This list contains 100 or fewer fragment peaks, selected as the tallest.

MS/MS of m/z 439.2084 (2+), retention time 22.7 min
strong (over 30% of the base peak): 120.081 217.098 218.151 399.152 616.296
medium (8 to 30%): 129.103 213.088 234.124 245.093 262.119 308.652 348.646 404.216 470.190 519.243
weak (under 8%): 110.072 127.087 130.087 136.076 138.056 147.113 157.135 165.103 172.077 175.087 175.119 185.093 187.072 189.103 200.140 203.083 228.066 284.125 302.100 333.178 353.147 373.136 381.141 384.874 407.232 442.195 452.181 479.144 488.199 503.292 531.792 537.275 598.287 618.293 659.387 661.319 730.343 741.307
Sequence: FNPDADAK - 99%
Modified residues: none; Calculated mass: 876.3977 Da; Precursor error: +5.1 ppm; Intensity explained: 78%; Bond coverage: 7 of 7; Observed mass: 876.402 Da; Order not fixed by the main ion series: none
Peak labels: 120.081 immonium F; 129.103 y1-H2O; 130.087 y1-NH3; 147.113 y1; 185.093 int(PD-CO); 187.072 int(DA); 200.140 y2-H2O; 213.088 int(PD); 218.151 y2; 234.124 a2; 245.093 b2-NH3; 262.119 b2; 284.125 int(PDA); 302.100 int(DAD); 308.652 y6^2+; 333.178 y3; 373.136 int(DADA); 399.152 int(PDAD); 404.216 y4; 470.190 int(PDADA); 519.243 y5; 598.287 y6-H2O; 616.296 y6; 730.343 y7

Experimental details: The analysed material came from Homo sapiens. Which fragmentation method? HCD.